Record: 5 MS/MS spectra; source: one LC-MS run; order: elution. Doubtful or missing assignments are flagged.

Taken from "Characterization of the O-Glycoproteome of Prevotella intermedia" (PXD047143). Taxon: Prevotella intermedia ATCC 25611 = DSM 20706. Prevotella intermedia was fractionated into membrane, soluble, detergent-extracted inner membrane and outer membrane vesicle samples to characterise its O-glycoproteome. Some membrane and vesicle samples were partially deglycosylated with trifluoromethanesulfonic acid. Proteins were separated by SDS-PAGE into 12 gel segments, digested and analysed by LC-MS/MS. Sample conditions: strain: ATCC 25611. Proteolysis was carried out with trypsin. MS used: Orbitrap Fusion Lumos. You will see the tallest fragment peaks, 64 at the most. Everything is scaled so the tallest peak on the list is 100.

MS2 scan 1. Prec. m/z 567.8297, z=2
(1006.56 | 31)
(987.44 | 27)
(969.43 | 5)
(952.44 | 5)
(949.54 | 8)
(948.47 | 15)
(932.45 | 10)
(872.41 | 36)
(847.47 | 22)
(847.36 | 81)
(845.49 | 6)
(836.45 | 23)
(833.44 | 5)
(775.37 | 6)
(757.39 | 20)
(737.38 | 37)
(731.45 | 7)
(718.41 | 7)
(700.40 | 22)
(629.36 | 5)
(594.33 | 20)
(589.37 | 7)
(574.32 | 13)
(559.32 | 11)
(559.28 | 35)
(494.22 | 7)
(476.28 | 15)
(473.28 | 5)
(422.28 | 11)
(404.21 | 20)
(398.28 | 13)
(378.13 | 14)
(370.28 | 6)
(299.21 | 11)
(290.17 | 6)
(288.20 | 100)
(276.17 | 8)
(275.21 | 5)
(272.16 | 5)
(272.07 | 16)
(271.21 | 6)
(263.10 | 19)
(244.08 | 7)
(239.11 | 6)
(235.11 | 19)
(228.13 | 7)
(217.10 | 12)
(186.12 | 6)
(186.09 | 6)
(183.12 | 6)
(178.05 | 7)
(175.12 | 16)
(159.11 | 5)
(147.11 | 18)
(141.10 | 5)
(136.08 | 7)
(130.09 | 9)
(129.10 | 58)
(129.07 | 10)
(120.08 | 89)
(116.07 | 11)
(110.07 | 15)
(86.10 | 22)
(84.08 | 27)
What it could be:
- KGIVYGINE(+14.02)K (probable)
Modifications: methylation on E9; Explained intensity: 32%; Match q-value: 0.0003
Labelled peaks:
(1006.56 | 31) [y9]
(987.44 | 27) [unknown]
(969.43 | 5) [unknown]
(952.44 | 5) [unknown]
(949.54 | 8) [y8]
(948.47 | 15) [unknown]
(932.45 | 10) [unknown]
(872.41 | 36) [unknown]
(847.47 | 22) [unknown]
(847.36 | 81) [unknown]
(845.49 | 6) [b8]
(836.45 | 23) [y7]
(833.44 | 5) [unknown]
(775.37 | 6) [unknown]
(757.39 | 20) [unknown]
(737.38 | 37) [y6]
(731.45 | 7) [b7]
(718.41 | 7) [unknown]
(700.40 | 22) [unknown]
(629.36 | 5) [unknown]
(594.33 | 20) [unknown]
(589.37 | 7) [unknown]
(574.32 | 13) [y5]
(559.32 | 11) [parent-17^2]
(559.28 | 35) [unknown]
(494.22 | 7) [unknown]
(476.28 | 15) [unknown]
(473.28 | 5) [unknown]
(422.28 | 11) [unknown]
(404.21 | 20) [y3]
(398.28 | 13) [b4]
(378.13 | 14) [unknown]
(370.28 | 6) [a4]
(299.21 | 11) [b3]
(290.17 | 6) [y2]
(288.20 | 100) [unknown]
(276.17 | 8) [unknown]
(275.21 | 5) [unknown]
(272.16 | 5) [y2-18]
(272.07 | 16) [unknown]
(271.21 | 6) [a3]
(263.10 | 19) [unknown]
(244.08 | 7) [unknown]
(239.11 | 6) [unknown]
(235.11 | 19) [unknown]
(228.13 | 7) [unknown]
(217.10 | 12) [unknown]
(186.12 | 6) [b2]
(186.09 | 6) [unknown]
(183.12 | 6) [unknown]
(178.05 | 7) [unknown]
(175.12 | 16) [unknown]
(159.11 | 5) [unknown]
(147.11 | 18) [y1]
(141.10 | 5) [unknown]
(136.08 | 7) [Imm-Y]
(130.09 | 9) [y1-17]
(129.10 | 58) [y1-18]
(129.07 | 10) [unknown]
(120.08 | 89) [unknown]
(116.07 | 11) [unknown]
(110.07 | 15) [unknown]
(86.10 | 22) [Imm-L/I]
(84.08 | 27) [Imm-K-17]

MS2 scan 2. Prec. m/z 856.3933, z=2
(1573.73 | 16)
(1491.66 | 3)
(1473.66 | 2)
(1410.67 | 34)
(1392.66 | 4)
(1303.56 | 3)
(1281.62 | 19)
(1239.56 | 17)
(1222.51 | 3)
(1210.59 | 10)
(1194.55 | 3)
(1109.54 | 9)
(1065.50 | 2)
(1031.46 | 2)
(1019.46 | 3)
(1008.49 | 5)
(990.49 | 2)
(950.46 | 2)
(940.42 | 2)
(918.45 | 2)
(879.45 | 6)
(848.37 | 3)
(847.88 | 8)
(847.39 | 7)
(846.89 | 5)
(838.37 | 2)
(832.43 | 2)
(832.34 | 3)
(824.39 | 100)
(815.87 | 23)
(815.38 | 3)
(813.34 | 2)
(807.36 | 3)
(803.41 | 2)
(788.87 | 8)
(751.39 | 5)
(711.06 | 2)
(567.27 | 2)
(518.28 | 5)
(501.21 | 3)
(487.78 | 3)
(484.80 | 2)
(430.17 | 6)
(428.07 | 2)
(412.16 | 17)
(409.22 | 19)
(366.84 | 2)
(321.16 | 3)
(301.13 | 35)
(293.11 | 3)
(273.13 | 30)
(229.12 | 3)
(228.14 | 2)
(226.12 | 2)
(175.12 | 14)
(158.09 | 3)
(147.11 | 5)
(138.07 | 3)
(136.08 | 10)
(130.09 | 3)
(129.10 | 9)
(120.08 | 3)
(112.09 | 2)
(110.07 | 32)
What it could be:
- HYEATTEQALNMFR picked at isotope +1 (probable)
Modifications: none; Explained intensity: 53%; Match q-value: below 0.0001
Labelled peaks:
(1573.73 | 16) [y13]
(1491.66 | 3) [unknown]
(1473.66 | 2) [unknown]
(1410.67 | 34) [y12]
(1392.66 | 4) [y12-18]
(1303.56 | 3) [unknown]
(1281.62 | 19) [y11]
(1239.56 | 17) [unknown]
(1222.51 | 3) [unknown]
(1210.59 | 10) [y10]
(1194.55 | 3) [unknown]
(1109.54 | 9) [y9]
(1065.50 | 2) [unknown]
(1031.46 | 2) [unknown]
(1019.46 | 3) [unknown]
(1008.49 | 5) [y8]
(990.49 | 2) [y8-18]
(950.46 | 2) [unknown]
(940.42 | 2) [unknown]
(918.45 | 2) [unknown]
(879.45 | 6) [y7]
(848.37 | 3) [unknown]
(847.88 | 8) [unknown]
(847.39 | 7) [parent-17^2]
(846.89 | 5) [parent-18^2]
(838.37 | 2) [unknown]
(832.43 | 2) [unknown]
(832.34 | 3) [b7]
(824.39 | 100) [unknown]
(815.87 | 23) [unknown]
(815.38 | 3) [unknown]
(813.34 | 2) [unknown]
(807.36 | 3) [unknown]
(803.41 | 2) [unknown]
(788.87 | 8) [unknown]
(751.39 | 5) [y6]
(711.06 | 2) [unknown]
(567.27 | 2) [y4]
(518.28 | 5) [unknown]
(501.21 | 3) [b4]
(487.78 | 3) [unknown]
(484.80 | 2) [unknown]
(430.17 | 6) [b3]
(428.07 | 2) [unknown]
(412.16 | 17) [b3-18]
(409.22 | 19) [unknown]
(366.84 | 2) [unknown]
(321.16 | 3) [unknown]
(301.13 | 35) [b2]
(293.11 | 3) [internal YE]
(273.13 | 30) [a2]
(229.12 | 3) [unknown]
(228.14 | 2) [internal LN]
(226.12 | 2) [unknown]
(175.12 | 14) [y1]
(158.09 | 3) [y1-17]
(147.11 | 5) [unknown]
(138.07 | 3) [unknown]
(136.08 | 10) [Imm-Y]
(130.09 | 3) [unknown]
(129.10 | 9) [unknown]
(120.08 | 3) [Imm-F]
(112.09 | 2) [Imm-R-17]
(110.07 | 32) [Imm-H]

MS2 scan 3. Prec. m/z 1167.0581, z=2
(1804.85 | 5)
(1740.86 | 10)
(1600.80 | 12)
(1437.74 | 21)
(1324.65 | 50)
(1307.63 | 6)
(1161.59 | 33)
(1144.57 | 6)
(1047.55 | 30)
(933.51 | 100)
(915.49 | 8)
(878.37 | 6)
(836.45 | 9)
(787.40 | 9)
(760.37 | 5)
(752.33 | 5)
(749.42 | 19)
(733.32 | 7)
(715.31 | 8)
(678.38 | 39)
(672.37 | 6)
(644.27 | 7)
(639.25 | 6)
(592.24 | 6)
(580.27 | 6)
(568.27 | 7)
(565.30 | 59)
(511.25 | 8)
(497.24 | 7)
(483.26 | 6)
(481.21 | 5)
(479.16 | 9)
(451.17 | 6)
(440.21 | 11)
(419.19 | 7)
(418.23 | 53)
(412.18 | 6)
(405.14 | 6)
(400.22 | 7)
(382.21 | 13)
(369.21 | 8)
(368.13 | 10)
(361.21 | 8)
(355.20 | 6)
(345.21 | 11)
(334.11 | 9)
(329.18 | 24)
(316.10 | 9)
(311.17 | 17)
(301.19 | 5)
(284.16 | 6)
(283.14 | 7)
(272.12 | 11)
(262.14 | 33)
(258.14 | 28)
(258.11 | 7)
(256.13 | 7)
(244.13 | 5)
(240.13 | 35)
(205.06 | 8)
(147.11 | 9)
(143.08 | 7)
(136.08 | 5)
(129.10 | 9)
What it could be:
- ASVAAEGM(+15.99)YLYNNPSALFGVDK (confident)
Modifications: oxidation on M8; Explained intensity: 88%; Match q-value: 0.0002
Labelled peaks:
(1804.85 | 5) [y16]
(1740.86 | 10) [y16-64]
(1600.80 | 12) [y14]
(1437.74 | 21) [y13]
(1324.65 | 50) [y12]
(1307.63 | 6) [y12-17]
(1161.59 | 33) [y11]
(1144.57 | 6) [y11-17]
(1047.55 | 30) [y10]
(933.51 | 100) [y9]
(915.49 | 8) [y9-18]
(878.37 | 6) [b9-18]
(836.45 | 9) [y8]
(787.40 | 9) [unknown]
(760.37 | 5) [unknown]
(752.33 | 5) [unknown]
(749.42 | 19) [y7]
(733.32 | 7) [b8]
(715.31 | 8) [b8-18]
(678.38 | 39) [y6]
(672.37 | 6) [unknown]
(644.27 | 7) [unknown]
(639.25 | 6) [unknown]
(592.24 | 6) [unknown]
(580.27 | 6) [unknown]
(568.27 | 7) [b7-18]
(565.30 | 59) [y5]
(511.25 | 8) [b6-18]
(497.24 | 7) [unknown]
(483.26 | 6) [unknown]
(481.21 | 5) [internal GM(+15.99)YL]
(479.16 | 9) [unknown]
(451.17 | 6) [unknown]
(440.21 | 11) [internal YLY]
(419.19 | 7) [internal FGVD]
(418.23 | 53) [y4]
(412.18 | 6) [unknown]
(405.14 | 6) [internal AEGM(+15.99)]
(400.22 | 7) [b5]
(382.21 | 13) [b5-18]
(369.21 | 8) [internal PSAL]
(368.13 | 10) [internal GM(+15.99)Y]
(361.21 | 8) [y3]
(355.20 | 6) [unknown]
(345.21 | 11) [unknown]
(334.11 | 9) [internal EGM(+15.99)]
(329.18 | 24) [b4]
(316.10 | 9) [internal EGM(+15.99)-18]
(311.17 | 17) [b4-18]
(301.19 | 5) [a4]
(284.16 | 6) [unknown]
(283.14 | 7) [unknown]
(272.12 | 11) [internal AAE]
(262.14 | 33) [y2]
(258.14 | 28) [b3]
(258.11 | 7) [internal AEG]
(256.13 | 7) [internal PSA]
(244.13 | 5) [y2-18]
(240.13 | 35) [b3-18]
(205.06 | 8) [internal GM(+15.99)]
(147.11 | 9) [y1]
(143.08 | 7) [internal AA]
(136.08 | 5) [Imm-Y]
(129.10 | 9) [y1-18]

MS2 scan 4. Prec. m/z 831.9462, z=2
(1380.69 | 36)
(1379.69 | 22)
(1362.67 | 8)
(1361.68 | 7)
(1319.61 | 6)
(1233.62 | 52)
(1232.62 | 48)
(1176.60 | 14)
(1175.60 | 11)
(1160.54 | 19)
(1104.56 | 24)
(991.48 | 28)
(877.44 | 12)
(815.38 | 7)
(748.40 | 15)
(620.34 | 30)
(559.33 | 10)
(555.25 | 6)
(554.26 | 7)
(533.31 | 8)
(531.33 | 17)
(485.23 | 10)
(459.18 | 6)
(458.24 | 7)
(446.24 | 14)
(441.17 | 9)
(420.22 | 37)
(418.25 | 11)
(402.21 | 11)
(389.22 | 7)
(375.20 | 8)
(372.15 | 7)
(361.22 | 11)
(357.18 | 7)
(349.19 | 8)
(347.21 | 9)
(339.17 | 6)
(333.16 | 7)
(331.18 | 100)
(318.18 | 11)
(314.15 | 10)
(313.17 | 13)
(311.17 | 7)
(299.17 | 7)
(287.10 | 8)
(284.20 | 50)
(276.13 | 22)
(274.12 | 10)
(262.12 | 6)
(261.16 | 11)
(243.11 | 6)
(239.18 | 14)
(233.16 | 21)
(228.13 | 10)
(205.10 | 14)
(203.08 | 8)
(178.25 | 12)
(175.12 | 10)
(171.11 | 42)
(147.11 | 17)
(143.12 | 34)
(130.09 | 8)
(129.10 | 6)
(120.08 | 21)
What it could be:
- GIIFGALNEQSIAW(+15.99)K (probable)
Modifications: oxidation on W14; Explained intensity: 79%; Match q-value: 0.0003
Labelled peaks:
(1380.69 | 36) [y12 iso1]
(1379.69 | 22) [y12]
(1362.67 | 8) [y12-17]
(1361.68 | 7) [y12-18]
(1319.61 | 6) [unknown]
(1233.62 | 52) [y11 iso1]
(1232.62 | 48) [y11]
(1176.60 | 14) [y10 iso1]
(1175.60 | 11) [y10]
(1160.54 | 19) [unknown]
(1104.56 | 24) [y9]
(991.48 | 28) [y8]
(877.44 | 12) [y7]
(815.38 | 7) [unknown]
(748.40 | 15) [y6]
(620.34 | 30) [y5]
(559.33 | 10) [b6]
(555.25 | 6) [unknown]
(554.26 | 7) [unknown]
(533.31 | 8) [y4]
(531.33 | 17) [a6]
(485.23 | 10) [internal LNEQ]
(459.18 | 6) [internal NEQS]
(458.24 | 7) [unknown]
(446.24 | 14) [unknown]
(441.17 | 9) [unknown]
(420.22 | 37) [y3]
(418.25 | 11) [unknown]
(402.21 | 11) [y3-18]
(389.22 | 7) [internal IFGA]
(375.20 | 8) [unknown]
(372.15 | 7) [internal NEQ]
(361.22 | 11) [unknown]
(357.18 | 7) [internal LNE]
(349.19 | 8) [y2]
(347.21 | 9) [unknown]
(339.17 | 6) [internal LNE-18]
(333.16 | 7) [unknown]
(331.18 | 100) [y2-18]
(318.18 | 11) [internal IFG]
(314.15 | 10) [unknown]
(313.17 | 13) [unknown]
(311.17 | 7) [unknown]
(299.17 | 7) [internal ALN]
(287.10 | 8) [unknown]
(284.20 | 50) [b3]
(276.13 | 22) [internal FGA]
(274.12 | 10) [internal AW(+15.99)]
(262.12 | 6) [unknown]
(261.16 | 11) [internal IF]
(243.11 | 6) [unknown]
(239.18 | 14) [unknown]
(233.16 | 21) [internal IF-28]
(228.13 | 10) [internal LN]
(205.10 | 14) [internal FG]
(203.08 | 8) [unknown]
(178.25 | 12) [unknown]
(175.12 | 10) [unknown]
(171.11 | 42) [b2]
(147.11 | 17) [y1]
(143.12 | 34) [a2]
(130.09 | 8) [y1-17]
(129.10 | 6) [y1-18]
(120.08 | 21) [Imm-F]

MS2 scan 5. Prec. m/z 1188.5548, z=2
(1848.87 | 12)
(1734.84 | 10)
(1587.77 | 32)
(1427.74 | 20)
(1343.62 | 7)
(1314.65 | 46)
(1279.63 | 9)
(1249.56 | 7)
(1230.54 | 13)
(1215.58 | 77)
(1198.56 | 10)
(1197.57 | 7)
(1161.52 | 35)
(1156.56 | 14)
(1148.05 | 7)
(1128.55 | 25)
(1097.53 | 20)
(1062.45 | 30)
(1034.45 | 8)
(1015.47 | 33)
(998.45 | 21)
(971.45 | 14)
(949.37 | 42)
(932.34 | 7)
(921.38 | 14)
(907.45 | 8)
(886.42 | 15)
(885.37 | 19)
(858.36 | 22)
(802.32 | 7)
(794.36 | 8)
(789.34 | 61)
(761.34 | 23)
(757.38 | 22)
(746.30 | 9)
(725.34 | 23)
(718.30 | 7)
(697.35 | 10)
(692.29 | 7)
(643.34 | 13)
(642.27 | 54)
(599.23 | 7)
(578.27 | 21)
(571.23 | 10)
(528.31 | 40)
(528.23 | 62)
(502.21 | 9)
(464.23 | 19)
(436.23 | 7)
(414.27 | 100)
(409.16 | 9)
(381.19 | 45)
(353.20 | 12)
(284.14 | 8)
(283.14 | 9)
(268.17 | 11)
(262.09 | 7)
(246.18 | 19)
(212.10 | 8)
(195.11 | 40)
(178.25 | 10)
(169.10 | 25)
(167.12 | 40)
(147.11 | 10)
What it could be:
- PAWM(+15.99)NFC(+57.02)IVNLEENNNPAVK (possible)
- PAW(+15.99)MNFC(+57.02)IVNLEENNNPAVK (unlikely)
The peaks do not settle the modification site.
Labelled peaks for the leading candidate:
(1848.87 | 12) [unknown]
(1734.84 | 10) [unknown]
(1587.77 | 32) [unknown]
(1427.74 | 20) [unknown]
(1343.62 | 7) [unknown]
(1314.65 | 46) [unknown]
(1279.63 | 9) [unknown]
(1249.56 | 7) [b10]
(1230.54 | 13) [unknown]
(1215.58 | 77) [unknown]
(1198.56 | 10) [unknown]
(1197.57 | 7) [unknown]
(1161.52 | 35) [unknown]
(1156.56 | 14) [parent-64^2]
(1148.05 | 7) [unknown]
(1128.55 | 25) [unknown]
(1097.53 | 20) [unknown]
(1062.45 | 30) [unknown]
(1034.45 | 8) [unknown]
(1015.47 | 33) [unknown]
(998.45 | 21) [unknown]
(971.45 | 14) [unknown]
(949.37 | 42) [unknown]
(932.34 | 7) [unknown]
(921.38 | 14) [unknown]
(907.45 | 8) [unknown]
(886.42 | 15) [unknown]
(885.37 | 19) [unknown]
(858.36 | 22) [unknown]
(802.32 | 7) [unknown]
(794.36 | 8) [unknown]
(789.34 | 61) [unknown]
(761.34 | 23) [unknown]
(757.38 | 22) [unknown]
(746.30 | 9) [b6-17]
(725.34 | 23) [unknown]
(718.30 | 7) [unknown]
(697.35 | 10) [unknown]
(692.29 | 7) [unknown]
(643.34 | 13) [unknown]
(642.27 | 54) [unknown]
(599.23 | 7) [b5-17]
(578.27 | 21) [unknown]
(571.23 | 10) [unknown]
(528.31 | 40) [y5]
(528.23 | 62) [unknown]
(502.21 | 9) [b4]
(464.23 | 19) [unknown]
(436.23 | 7) [unknown]
(414.27 | 100) [y4]
(409.16 | 9) [unknown]
(381.19 | 45) [unknown]
(353.20 | 12) [unknown]
(284.14 | 8) [unknown]
(283.14 | 9) [unknown]
(268.17 | 11) [unknown]
(262.09 | 7) [unknown]
(246.18 | 19) [y2]
(212.10 | 8) [unknown]
(195.11 | 40) [unknown]
(178.25 | 10) [unknown]
(169.10 | 25) [b2]
(167.12 | 40) [unknown]
(147.11 | 10) [y1]